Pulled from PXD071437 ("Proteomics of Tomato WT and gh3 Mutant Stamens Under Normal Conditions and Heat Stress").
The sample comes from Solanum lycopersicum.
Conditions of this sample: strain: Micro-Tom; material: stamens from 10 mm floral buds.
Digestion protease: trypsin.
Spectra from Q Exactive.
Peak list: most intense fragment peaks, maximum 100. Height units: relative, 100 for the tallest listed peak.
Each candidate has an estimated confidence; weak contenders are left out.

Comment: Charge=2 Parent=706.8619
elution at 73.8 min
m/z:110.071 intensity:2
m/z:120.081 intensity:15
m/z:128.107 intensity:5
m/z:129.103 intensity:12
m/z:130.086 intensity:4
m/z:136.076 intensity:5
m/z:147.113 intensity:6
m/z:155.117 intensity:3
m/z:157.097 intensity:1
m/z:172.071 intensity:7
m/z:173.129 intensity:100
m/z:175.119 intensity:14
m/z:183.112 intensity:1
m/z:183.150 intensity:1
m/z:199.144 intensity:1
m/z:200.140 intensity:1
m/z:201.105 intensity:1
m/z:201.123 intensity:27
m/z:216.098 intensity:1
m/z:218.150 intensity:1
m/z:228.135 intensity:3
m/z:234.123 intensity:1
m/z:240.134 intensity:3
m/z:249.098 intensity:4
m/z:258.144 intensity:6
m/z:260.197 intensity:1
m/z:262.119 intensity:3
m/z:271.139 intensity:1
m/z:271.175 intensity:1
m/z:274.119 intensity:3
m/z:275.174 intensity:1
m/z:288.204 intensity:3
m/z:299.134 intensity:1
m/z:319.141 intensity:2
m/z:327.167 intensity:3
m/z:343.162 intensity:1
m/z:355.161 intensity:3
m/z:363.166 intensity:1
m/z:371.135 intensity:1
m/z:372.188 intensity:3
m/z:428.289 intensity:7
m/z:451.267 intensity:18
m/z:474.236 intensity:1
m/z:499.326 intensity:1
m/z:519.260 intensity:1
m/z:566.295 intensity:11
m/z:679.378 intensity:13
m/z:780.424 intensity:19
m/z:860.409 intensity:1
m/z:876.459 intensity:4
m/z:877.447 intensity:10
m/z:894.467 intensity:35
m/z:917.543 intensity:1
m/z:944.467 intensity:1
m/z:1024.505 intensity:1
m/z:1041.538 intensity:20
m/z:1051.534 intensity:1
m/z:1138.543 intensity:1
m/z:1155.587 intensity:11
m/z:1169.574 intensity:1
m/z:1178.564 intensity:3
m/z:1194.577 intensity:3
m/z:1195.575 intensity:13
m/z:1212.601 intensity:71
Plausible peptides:
* TVGNFNTLDYLR (99%)
Calculated monoisotopic mass: 1411.7096 Da | Error: -0.2 ppm | Explained intensity: 87% | Bond coverage: 10 of 11 | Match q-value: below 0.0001 | Protein: NADH-ubiquinone oxidoreductase 21kDa subunit N-terminal domain-containing protein (LOC101260659, A0A3Q7HFV9) | Taxon: Solanum lycopersicum | Measured neutral mass: 1411.709 Da
Peak identities: y1 = 175.119 | y2 = 288.204 | y3 = 451.267 | y4 = 566.295 | y5 = 679.378 | y6 = 780.424 | y7 = 894.467 | y8 = 1041.538 | y9 = 1155.587 | y10 = 1212.601 | b2 = 201.123 | b3 = 258.144 | b4 = 372.188 | b5 = 519.260 | y2-NH3 = 271.175 | y7-H2O = 876.459 | y7-NH3 = 877.447 | y8-NH3 = 1024.505 | y10-NH3 = 1195.575 | b2-H2O = 183.112 | b3-H2O = 240.134 | b4-NH3 = 355.161 | a2 = 173.129 | int. VG-CO = 129.103 | int. VG = 157.097 | int. GN = 172.071 | int. NT = 216.098 | int. NF-CO = 234.123 | int. NF = 262.119 | int. VGN = 271.139 | int. GNF = 319.141 | int. FNT = 363.166 | Imm-F = 120.081 | Imm-Y = 136.076